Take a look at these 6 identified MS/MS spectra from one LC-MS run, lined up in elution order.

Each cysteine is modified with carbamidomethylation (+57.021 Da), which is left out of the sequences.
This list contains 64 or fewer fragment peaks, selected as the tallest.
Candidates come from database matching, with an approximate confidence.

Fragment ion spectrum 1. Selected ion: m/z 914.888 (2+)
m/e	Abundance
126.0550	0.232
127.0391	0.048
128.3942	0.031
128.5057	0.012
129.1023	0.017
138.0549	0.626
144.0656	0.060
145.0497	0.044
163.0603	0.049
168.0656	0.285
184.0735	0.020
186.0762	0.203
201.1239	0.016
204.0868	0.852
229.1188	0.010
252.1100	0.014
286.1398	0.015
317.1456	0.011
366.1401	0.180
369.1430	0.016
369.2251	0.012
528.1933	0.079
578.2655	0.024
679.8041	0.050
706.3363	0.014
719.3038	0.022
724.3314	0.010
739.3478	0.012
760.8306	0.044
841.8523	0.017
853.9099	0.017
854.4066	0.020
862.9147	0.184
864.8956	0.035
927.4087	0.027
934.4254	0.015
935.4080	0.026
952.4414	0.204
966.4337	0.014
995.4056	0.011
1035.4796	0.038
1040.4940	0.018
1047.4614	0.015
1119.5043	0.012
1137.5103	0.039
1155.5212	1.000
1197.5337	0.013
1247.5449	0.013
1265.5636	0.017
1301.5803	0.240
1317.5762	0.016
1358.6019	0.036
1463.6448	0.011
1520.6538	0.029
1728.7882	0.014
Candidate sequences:
1. DLGMSN(HexNAc2Hex2Fuc1)TSK, probability 90%
Share of listed intensity explained: 79%; Cleavages seen: 3 of 8
Fragment annotation: 129.1023 y1-H2O, 138.0549 HexNAc fragment, 144.0656 HexNAc fragment, 168.0656 HexNAc-2H2O, 186.0762 HexNAc-H2O, 201.1239 a2, 204.0868 HexNAc, 229.1188 b2, 286.1398 b3, 366.1401 HexHexNAc, 528.1933 Hex2HexNAc, 578.2655 Y1++, 679.8041 Y2++, 719.3038 b7, 724.3314 y7, 760.8306 Y3++, 841.8523 Y4++, 952.4414 Y0, 1155.5212 Y1, 1301.5803 Y1+Fuc, 1358.6019 Y2, 1520.6538 Y3

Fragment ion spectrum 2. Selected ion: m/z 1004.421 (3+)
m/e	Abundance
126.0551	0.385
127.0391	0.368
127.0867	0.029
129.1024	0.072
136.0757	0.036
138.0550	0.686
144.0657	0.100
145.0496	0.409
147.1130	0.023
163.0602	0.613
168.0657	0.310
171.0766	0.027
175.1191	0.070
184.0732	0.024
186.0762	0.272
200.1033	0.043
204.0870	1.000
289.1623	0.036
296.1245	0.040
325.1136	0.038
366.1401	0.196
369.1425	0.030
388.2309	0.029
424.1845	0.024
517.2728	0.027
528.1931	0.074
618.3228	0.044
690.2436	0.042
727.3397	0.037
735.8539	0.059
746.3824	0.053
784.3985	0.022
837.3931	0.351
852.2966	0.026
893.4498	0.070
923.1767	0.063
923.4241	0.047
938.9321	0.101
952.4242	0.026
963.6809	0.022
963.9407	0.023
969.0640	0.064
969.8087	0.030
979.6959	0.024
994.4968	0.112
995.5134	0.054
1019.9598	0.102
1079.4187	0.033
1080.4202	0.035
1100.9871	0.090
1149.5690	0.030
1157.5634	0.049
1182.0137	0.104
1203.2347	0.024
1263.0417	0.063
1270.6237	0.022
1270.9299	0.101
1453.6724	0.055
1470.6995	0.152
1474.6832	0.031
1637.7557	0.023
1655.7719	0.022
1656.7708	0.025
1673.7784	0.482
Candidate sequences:
1. AQNYTFQTEVNR carrying about 1541 Da of N-glycan of unsettled composition, probability 90%
Fragment annotation: 136.0757 imm. Y, 138.0550 HexNAc fragment, 144.0657 HexNAc fragment, 168.0657 HexNAc-2H2O, 175.1191 y1, 186.0762 HexNAc-H2O, 200.1033 b2, 204.0870 HexNAc, 289.1623 y2, 366.1401 HexHexNAc, 388.2309 y3, 517.2728 y4, 528.1931 Hex2HexNAc, 618.3228 y5, 735.8539 Y0++, 746.3824 y6, 837.3931 Y1++, 893.4498 y7, 938.9321 Y2++, 994.4968 y8, 1019.9598 Y3++, 1100.9871 Y4++, 1157.5634 y9, 1182.0137 Y5++, 1470.6995 Y0, 1673.7784 Y1

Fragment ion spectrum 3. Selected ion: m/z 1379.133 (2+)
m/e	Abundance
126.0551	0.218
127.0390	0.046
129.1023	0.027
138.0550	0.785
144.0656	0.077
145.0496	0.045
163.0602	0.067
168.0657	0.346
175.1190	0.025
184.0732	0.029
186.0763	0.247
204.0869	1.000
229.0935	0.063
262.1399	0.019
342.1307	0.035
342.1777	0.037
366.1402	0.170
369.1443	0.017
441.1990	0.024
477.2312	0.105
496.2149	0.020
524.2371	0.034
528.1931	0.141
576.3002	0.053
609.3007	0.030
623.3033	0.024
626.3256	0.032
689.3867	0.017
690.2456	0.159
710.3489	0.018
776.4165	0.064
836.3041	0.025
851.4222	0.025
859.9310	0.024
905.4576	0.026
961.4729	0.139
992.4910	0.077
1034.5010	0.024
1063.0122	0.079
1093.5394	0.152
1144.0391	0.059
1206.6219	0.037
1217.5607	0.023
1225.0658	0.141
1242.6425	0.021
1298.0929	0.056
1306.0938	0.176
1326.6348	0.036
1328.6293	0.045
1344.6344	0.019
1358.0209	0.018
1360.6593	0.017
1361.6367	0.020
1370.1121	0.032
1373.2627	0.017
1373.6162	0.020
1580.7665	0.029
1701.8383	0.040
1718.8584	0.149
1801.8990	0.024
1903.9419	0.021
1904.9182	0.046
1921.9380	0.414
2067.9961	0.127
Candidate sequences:
1. NNLGNITSESIVSQDK carrying about 1038 Da of N-glycan of unsettled composition, probability 90%
Fragment annotation: 129.1023 y1-H2O, 138.0550 HexNAc fragment, 144.0656 HexNAc fragment, 168.0657 HexNAc-2H2O, 186.0763 HexNAc-H2O, 204.0869 HexNAc, 229.0935 b2, 262.1399 y2, 342.1777 b3, 366.1402 HexHexNAc, 477.2312 y4, 496.2149 b5-NH3, 528.1931 Hex2HexNAc, 576.3002 y5, 609.3007 b6-NH3, 626.3256 b6, 689.3867 y6, 710.3489 b7-NH3, 776.4165 y7, 859.9310 Y0++, 905.4576 y8, 961.4729 Y1++, 992.4910 y9, 1034.5010 Y1+Fuc++, 1063.0122 Y2++, 1093.5394 y10, 1144.0391 Y3++, 1206.6219 y11, 1225.0658 Y4++, 1242.6425 b12, 1306.0938 Y5++, 1360.6593 y13-NH3, 1718.8584 Y0, 1921.9380 Y1, 2067.9961 Y1+Fuc

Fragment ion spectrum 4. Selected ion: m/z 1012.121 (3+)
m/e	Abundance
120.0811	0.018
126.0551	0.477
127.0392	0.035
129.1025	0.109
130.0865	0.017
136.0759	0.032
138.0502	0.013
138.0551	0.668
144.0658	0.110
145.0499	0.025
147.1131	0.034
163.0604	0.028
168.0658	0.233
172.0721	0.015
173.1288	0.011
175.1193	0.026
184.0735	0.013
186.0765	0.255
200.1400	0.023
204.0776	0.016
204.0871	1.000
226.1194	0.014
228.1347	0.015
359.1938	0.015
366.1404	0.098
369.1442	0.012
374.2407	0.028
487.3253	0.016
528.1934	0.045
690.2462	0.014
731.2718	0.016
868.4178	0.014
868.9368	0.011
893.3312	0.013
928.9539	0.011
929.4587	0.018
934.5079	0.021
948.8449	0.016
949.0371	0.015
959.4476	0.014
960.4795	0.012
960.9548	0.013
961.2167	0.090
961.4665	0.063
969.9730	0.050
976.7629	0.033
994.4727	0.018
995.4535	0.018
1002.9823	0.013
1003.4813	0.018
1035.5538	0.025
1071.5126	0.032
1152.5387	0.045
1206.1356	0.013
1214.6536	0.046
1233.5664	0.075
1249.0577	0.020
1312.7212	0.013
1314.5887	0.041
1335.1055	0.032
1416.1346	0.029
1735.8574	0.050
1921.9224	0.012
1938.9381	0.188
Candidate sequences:
1. LSEEN(HexNAc4Hex3)QTSCSIINIK, probability 90%
Share of listed intensity explained: 71%; Cleavages seen: 5 of 14; Source protein: Zonadhesin-like (A0A8R2R4Q9)
Fragment annotation: 129.1025 y1-H2O, 130.0865 y1-NH3, 138.0551 HexNAc fragment, 144.0658 HexNAc fragment, 147.1131 y1, 168.0658 HexNAc-2H2O, 173.1288 a2, 186.0765 HexNAc-H2O, 200.1400 int. IN-CO, 204.0871 HexNAc, 228.1347 int. IN, 366.1404 HexHexNAc, 374.2407 y3, 487.3253 y4, 528.1934 Hex2HexNAc, 934.5079 y8, 969.9730 Y1++, 1035.5538 y9, 1071.5126 Y2++, 1152.5387 Y3++, 1233.5664 Y4++, 1314.5887 Y5++, 1735.8574 Y0, 1938.9381 Y1

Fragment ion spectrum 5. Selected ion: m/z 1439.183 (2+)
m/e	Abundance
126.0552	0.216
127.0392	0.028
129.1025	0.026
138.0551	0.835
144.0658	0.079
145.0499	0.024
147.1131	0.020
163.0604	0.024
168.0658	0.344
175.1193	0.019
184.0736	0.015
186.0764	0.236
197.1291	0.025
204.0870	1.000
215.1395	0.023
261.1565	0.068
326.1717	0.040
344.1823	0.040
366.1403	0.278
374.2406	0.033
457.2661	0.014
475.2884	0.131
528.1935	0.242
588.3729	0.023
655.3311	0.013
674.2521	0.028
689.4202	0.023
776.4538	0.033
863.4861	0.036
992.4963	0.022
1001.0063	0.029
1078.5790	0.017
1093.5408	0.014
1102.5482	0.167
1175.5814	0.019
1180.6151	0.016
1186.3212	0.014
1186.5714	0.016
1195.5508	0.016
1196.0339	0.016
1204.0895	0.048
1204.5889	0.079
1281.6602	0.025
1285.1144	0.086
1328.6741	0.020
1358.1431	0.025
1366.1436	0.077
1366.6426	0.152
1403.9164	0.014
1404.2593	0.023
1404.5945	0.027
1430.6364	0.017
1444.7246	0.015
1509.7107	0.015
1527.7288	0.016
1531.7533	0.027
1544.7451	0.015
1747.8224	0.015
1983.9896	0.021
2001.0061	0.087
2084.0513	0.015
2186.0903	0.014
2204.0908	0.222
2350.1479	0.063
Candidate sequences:
1. LTELSESYTNSSTITLNK with an N-glycan of about 876 Da, composition not settled, probability 90%
Fragment annotation: 129.1025 y1-H2O, 138.0551 HexNAc fragment, 144.0658 HexNAc fragment, 147.1131 y1, 168.0658 HexNAc-2H2O, 186.0764 HexNAc-H2O, 197.1291 b2-H2O, 204.0870 HexNAc, 215.1395 b2, 261.1565 y2, 326.1717 b3-H2O, 344.1823 b3, 366.1403 HexHexNAc, 374.2406 y3, 457.2661 b4, 475.2884 y4, 528.1935 Hex2HexNAc, 588.3729 y5, 655.3311 b6-H2O, 689.4202 y6, 776.4538 y7, 863.4861 y8, 1001.0063 Y0++, 1078.5790 y10, 1102.5482 Y1++, 1175.5814 Y1+Fuc++, 1204.0895 Y2++, 1204.5889 Y2++ M+1, 1285.1144 Y3++, 1328.6741 y12, 1366.1436 Y4++, 1366.6426 Y4++ M+1, 1509.7107 b14-NH3, 1527.7288 y14-NH3, 1544.7451 y14, 2001.0061 Y0, 2204.0908 Y1, 2350.1479 Y1+Fuc

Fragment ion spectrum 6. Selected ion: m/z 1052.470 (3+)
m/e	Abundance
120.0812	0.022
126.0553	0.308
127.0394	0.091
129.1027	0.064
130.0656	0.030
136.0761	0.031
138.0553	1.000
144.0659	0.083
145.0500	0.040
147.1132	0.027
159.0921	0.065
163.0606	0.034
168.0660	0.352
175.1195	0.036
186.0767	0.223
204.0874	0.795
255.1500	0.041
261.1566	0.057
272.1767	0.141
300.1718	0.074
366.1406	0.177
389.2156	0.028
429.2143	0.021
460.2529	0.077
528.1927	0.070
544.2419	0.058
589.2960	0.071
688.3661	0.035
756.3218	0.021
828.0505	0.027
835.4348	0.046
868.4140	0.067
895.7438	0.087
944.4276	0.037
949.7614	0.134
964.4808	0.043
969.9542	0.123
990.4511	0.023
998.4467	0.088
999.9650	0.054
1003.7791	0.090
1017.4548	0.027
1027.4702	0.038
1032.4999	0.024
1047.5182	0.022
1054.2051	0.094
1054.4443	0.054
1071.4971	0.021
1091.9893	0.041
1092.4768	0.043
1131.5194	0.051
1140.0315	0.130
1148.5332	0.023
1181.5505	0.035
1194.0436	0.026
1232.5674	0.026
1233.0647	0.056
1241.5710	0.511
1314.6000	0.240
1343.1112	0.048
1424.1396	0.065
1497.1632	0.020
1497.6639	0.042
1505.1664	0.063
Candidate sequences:
1. WLEDPDSNETKEFVEAQNK, glycosylated (about 876 Da of glycan, composition uncertain), probability 90%
Fragment annotation: 120.0812 imm. F, 129.1027 y1-H2O, 138.0553 HexNAc fragment, 144.0659 HexNAc fragment, 147.1132 y1, 159.0921 imm. W, 168.0660 HexNAc-2H2O, 186.0767 HexNAc-H2O, 204.0874 HexNAc, 261.1566 y2, 272.1767 a2, 300.1718 b2, 366.1406 HexHexNAc, 389.2156 y3, 429.2143 b3, 460.2529 y4, 528.1927 Hex2HexNAc, 544.2419 b4, 589.2960 y5, 688.3661 y6, 756.3218 b6, 828.0505 Y1+++, 835.4348 y7, 868.4140 y15++, 895.7438 Y2+++, 944.4276 Y2+Fuc+++, 949.7614 Y3+++, 964.4808 y8, 990.4511 y17++, 1003.7791 Y4+++, 1140.0315 Y0++, 1241.5710 Y1++, 1314.6000 Y1+Fuc++, 1343.1112 Y2++, 1424.1396 Y3++, 1505.1664 Y4++

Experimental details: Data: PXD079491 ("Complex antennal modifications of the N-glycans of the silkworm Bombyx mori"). The origin of the sample is Bombyx mori. The sample: extract: HILIC glycopeptide enrichment, trypsin in-solution digest. Proteins were digested with trypsin. Spectra were recorded on Q Exactive HF using HCD fragmentation.